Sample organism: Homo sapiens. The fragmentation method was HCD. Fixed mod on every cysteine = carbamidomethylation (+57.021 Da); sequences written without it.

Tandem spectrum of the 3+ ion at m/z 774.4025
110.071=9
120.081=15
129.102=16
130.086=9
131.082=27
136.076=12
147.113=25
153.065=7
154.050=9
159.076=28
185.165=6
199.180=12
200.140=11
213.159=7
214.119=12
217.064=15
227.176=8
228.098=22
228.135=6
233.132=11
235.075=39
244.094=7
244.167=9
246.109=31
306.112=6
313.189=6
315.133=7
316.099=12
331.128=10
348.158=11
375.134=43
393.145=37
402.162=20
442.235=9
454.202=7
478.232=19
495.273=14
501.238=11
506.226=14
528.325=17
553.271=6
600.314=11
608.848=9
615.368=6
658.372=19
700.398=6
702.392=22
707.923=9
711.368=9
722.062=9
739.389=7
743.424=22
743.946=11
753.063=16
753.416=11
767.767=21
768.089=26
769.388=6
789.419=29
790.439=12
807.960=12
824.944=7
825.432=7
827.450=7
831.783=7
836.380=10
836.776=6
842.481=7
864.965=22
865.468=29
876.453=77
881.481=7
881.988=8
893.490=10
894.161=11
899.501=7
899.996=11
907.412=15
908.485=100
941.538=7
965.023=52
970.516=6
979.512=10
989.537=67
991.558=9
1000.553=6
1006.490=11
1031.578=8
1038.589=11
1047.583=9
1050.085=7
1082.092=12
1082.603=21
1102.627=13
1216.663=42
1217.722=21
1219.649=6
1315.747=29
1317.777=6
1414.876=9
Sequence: SASM(ox)ISNEAVVNILSSSSPQRK
Estimated confidence: very strong
Molecular formula: C95H165N29O36S; Monoisotopic mass: 2320.1693 Da; Precursor error: +7.1 ppm; Intensity explained: 64%; Order taken from the database: S1-A2, N7-E8, A9-V10, P19-R21
Marked peaks:
129.102 y1-H2O
130.086 y1-NH3
131.082 a2
147.113 y1
159.076 b2
199.180 internal-IL-CO
200.140 internal-NI-CO
214.119 internal-VN
217.064 internal-SM(ox)-H2O
227.176 internal-IL
228.098 b3-H2O
228.135 internal-NI
235.075 internal-SM(ox)
244.094 internal-NE
246.109 b3
306.112 internal-ASM(ox)
313.189 internal-VVN
315.133 internal-NEA
331.128 internal-SNE
348.158 internal-SM(ox)I
375.134 b4-H2O
393.145 b4
402.162 internal-SNEA
478.232 a5
495.273 y9(2+)
506.226 b5
528.325 y4
658.372 y12(2+)
702.392 y6
743.424 y14(2+)
753.063 precursor-CH4SO(3+)
789.419 y7
864.965 y16(2+)
865.468 y16(2+)+i
876.453 y8
908.485 y17(2+)
965.023 y18(2+)
989.537 y9
1102.627 y10
1216.663 y11
1315.747 y12